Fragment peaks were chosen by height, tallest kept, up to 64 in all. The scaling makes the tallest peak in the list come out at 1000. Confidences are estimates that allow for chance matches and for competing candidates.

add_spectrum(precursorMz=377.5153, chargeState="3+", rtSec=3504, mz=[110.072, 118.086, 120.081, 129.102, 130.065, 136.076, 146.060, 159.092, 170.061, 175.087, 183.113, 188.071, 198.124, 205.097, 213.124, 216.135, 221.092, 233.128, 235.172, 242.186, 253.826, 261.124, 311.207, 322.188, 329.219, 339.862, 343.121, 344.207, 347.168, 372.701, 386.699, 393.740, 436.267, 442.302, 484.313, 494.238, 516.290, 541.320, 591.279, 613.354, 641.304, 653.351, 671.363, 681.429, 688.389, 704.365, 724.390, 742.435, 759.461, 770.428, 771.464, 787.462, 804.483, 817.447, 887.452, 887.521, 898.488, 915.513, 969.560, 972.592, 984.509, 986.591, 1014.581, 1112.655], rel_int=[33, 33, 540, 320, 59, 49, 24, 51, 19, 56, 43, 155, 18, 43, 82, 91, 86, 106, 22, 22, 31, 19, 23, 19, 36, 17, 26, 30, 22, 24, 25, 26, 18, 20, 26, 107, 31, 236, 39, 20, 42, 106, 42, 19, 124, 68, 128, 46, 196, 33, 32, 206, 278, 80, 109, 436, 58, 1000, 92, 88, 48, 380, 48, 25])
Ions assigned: y(4) (494.238), y(5) (641.304), b(2)-NH3 (213.124), immonium F (120.081)
Proposed peptide: KTMEFGRDF
Match confidence: fairly confident
Alternative assignments: nothing close
Mass error: +1.3 ppm; Explained intensity: 12%; Cleavages seen: 2 of 8; Protein match: Unconventional myosin-Ig (MYO1G, B0I1T2); Measured neutral mass: 1129.524 Da

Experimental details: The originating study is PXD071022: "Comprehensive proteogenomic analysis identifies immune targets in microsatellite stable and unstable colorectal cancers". Sample origin: Homo sapiens. Sample conditions: material: primary tumor tissue (colon); clinical group: colorectal adenocarcinoma; extract: HLA class I peptides (W6/32 immunoprecipitation). Take into account that no protease digestion was applied to these peptides. These spectra were measured on Orbitrap Ascend.